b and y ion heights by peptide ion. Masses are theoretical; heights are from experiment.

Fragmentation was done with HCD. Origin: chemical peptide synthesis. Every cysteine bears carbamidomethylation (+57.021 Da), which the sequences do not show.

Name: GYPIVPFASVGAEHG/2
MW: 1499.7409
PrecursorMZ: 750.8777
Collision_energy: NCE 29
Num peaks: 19
213.098 4 y2
221.092 3 b2
318.145 20 b3
342.141 1 y3
413.178 1 y4
431.229 14 b4
470.199 9 y5
486.233 10 y10++
530.297 15 b5
535.767 8 y11++
569.268 4 y6
640.835 13 y13++
656.300 6 y7
727.337 5 y8
874.405 3 y9
971.458 100 y10
1070.526 13 y11
1183.611 3 y12
1280.663 3 y13

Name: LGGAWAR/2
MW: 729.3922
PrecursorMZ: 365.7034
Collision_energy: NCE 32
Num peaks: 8
171.113 13 b2
175.119 34 y1
228.134 8 b3
246.156 6 y2
299.171 2 b4
432.235 13 y3
560.294 28 y5
617.315 100 y6

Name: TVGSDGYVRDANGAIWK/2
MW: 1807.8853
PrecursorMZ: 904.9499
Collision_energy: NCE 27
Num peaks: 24
147.113 27 y1
201.123 12 b2
333.192 100 y2
446.276 16 y3
574.335 7 y5
646.797 7 b13++
675.352 56 y12++
682.315 23 b14++
738.857 9 b15++
759.415 8 y7
776.381 7 y14++
804.892 32 y15++
831.897 23 b16++
874.442 6 y8
1030.543 7 y9
1050.485 15 b10
1121.522 8 b11
1129.611 8 y10
1235.565 12 b12
1349.696 8 y12
1363.624 42 b14
1476.708 100 b15
1608.776 5 y15
1662.787 21 b16

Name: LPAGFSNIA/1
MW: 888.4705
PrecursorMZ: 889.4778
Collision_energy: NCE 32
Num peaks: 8
211.144 21 b2
282.181 18 b3
339.203 36 b4
486.271 28 b5
573.303 17 b6
687.346 100 b7
776.394 36 y8
800.430 31 b8

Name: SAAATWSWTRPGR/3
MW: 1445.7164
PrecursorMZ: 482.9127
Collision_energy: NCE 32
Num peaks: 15
159.076 37 b2
175.119 5 y1
230.114 16 b3
301.151 2 b4
329.193 9 y3
386.714 3 y6++
430.230 13 y7++
523.270 26 y8++
573.794 51 y9++
586.342 3 y5
609.312 60 y10++
644.831 100 y11++
680.349 6 y12++
772.421 1 y6
859.453 4 y7

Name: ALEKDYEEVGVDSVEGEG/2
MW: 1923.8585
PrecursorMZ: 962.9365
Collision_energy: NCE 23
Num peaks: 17
391.146 29 y4
442.266 11 b4
567.769 15 b10++
692.273 23 y7
718.333 15 b13++
832.388 13 b15++
848.363 53 y9
849.399 36 b7
925.421 17 b17++
947.432 22 y10
978.441 22 b8
1076.474 17 y11
1077.510 100 b9
1134.531 23 b10
1233.600 61 b11
1348.627 33 b12
1534.727 20 b14

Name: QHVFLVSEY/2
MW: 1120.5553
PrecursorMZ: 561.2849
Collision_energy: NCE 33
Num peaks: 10
182.081 100 y1
266.125 14 b2
311.124 3 y2
365.193 22 b3
398.156 5 y3
512.262 13 b4
625.346 34 b5
724.414 31 b6
811.446 6 b7
940.489 13 b8

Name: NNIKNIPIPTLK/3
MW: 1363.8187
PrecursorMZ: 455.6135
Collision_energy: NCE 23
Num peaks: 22
147.113 2 y1
229.093 10 b2
229.652 12 y4++
260.197 3 y2
292.661 3 b5++
334.721 48 y6++
342.177 7 b3
349.203 6 b6++
361.245 2 y3
391.263 1 y7++
397.730 35 b7++
454.272 3 b8++
458.297 100 y4
470.272 6 b4
512.332 4 y9++
568.874 8 y10++
571.381 11 y5
584.315 44 b5
625.895 4 y11++
668.434 84 y6
697.399 29 b6
907.536 2 b8